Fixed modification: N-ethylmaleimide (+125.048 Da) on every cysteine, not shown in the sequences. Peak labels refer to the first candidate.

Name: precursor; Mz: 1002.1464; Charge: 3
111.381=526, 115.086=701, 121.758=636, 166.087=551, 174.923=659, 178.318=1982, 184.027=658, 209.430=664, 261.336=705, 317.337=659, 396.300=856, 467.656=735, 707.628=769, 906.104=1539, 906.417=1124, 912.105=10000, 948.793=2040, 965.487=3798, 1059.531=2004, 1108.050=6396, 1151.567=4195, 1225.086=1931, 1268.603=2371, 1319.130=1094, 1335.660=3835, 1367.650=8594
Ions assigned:
| m/z | ion |
|---|---|
| 912.11 | y28+++ |
| 1367.65 | y28++ |
| 1108.05 | y23++ |
| 1151.57 | y24++ |
| 1335.66 | y28-CH4SO++ |
| 965.49 | y20++ |
| 1268.60 | y26++ |
| 1225.09 | y25++ |
| 1319.13 | y27++ |
| 115.09 | a2 |
Best hit: AAQPTSM(+15.99)SPSTPTRPSSASSPSTAATGTPTR
Certainty: 90%
Mods: oxidation on M7
Molecular formula: C121H202N38O49S
Precursor mass error: -1.0 ppm
Bonds covered: 7 of 30

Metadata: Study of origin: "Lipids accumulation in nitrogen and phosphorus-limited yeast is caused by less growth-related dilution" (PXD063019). The study covers Yarrowia lipolytica and Rhodotorula toruloides. Conditions of this sample: strain: IFO0880; material: cells; method: label-free data-dependent acquisition, Orbitrap Fusion Lumos. Cleavage enzyme: trypsin. Precursors were fragmented using HCD.